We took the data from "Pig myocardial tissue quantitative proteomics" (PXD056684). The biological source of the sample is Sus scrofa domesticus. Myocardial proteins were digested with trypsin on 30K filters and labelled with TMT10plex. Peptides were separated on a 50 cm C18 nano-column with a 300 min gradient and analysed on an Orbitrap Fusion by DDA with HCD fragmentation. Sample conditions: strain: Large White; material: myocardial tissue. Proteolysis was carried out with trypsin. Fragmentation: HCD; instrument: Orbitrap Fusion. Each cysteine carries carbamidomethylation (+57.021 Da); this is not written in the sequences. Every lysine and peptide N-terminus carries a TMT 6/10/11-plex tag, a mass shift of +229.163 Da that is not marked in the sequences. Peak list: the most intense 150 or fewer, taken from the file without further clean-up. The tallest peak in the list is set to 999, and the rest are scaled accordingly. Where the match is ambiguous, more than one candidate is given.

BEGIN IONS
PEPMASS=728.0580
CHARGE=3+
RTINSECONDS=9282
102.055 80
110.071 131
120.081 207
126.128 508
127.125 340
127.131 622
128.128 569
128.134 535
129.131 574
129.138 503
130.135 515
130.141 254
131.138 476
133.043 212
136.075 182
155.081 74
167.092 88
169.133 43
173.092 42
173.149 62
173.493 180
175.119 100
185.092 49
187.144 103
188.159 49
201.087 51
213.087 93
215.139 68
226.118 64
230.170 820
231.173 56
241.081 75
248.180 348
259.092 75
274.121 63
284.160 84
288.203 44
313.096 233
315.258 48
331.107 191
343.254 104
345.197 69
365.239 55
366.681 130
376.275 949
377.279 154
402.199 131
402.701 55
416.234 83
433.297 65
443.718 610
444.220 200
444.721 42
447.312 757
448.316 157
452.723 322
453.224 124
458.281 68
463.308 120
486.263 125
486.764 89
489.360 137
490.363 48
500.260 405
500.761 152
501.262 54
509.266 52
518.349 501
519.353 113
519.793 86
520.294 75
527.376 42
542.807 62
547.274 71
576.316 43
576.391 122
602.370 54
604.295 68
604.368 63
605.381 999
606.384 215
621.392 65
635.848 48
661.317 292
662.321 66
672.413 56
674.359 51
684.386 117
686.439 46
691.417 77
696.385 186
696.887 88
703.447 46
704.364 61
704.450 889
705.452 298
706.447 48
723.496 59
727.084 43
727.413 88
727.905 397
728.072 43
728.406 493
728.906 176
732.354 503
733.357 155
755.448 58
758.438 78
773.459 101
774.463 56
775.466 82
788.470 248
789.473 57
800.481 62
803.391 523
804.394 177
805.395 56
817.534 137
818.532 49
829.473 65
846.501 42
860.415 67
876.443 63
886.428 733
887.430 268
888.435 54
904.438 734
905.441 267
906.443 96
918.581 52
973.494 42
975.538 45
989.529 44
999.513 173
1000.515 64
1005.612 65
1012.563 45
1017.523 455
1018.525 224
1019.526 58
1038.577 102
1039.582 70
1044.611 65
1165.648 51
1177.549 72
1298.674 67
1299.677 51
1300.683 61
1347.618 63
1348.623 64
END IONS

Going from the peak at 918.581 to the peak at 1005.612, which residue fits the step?
A difference of 87.031 is observed; it matches serine (S), residue mass 87.032.

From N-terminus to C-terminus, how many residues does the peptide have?
A total of 18 residues.

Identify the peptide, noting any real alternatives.
  ADMGGAATICSTIVSAAK (0.99)

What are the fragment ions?
tag reporter: 126.128
tag reporter: 127.125
tag reporter: 127.131
tag reporter: 128.128
tag reporter: 128.134
tag reporter: 129.131
tag reporter: 129.138
tag reporter: 130.135
tag reporter: 130.141
tag reporter: 131.138
imm C(cam): 133.043
internal AT-H2O: 155.081
internal AT: 173.092
internal TI-CO: 187.144
internal TI: 215.139
whole tag: 230.170
whole tag iso1: 231.173
internal IC: 274.121
y1: 376.275
y1 iso1: 377.279
b2: 416.234
y2: 447.312
y2 iso1: 448.316
y3: 518.349
y3 iso1: 519.353
b3: 547.274
b4: 604.295
y4: 605.381
y4 iso1: 606.384
b5: 661.317
b5 iso1: 662.321
y5-H2O: 686.439
a6: 704.364
y5: 704.450
y5 iso1: 705.452
b6: 732.354
b6 iso1: 733.357
b7: 803.391
b7 iso1: 804.394
b7 iso2: 805.395
y6: 817.534
y6 iso1: 818.532
a8: 876.443
b8-H2O: 886.428
b8-H2O iso1: 887.430
b8-H2O iso2: 888.435
b8: 904.438
b8 iso1: 905.441
b8 iso2: 906.443
y7: 918.581
a9: 989.529
b9-H2O: 999.513
b9-H2O iso1: 1000.515
y8: 1005.612
b9: 1017.523
b9 iso1: 1018.525
b9 iso2: 1019.526
y9: 1165.648
b10: 1177.549
b12-H2O: 1347.618
b12-H2O iso1: 1348.623

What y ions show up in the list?
y1, y2, y3, y4, y5, y6, y7, y8 and y9.

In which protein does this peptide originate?
Cytosol aminopeptidase (LAP3, P28839), residues 304 to 321; it is shared, with other genes numbering 5.

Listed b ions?
b2, b3, b4, b5, b6, b7, b8, b9 and b10.

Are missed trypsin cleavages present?
Missed sites: 0.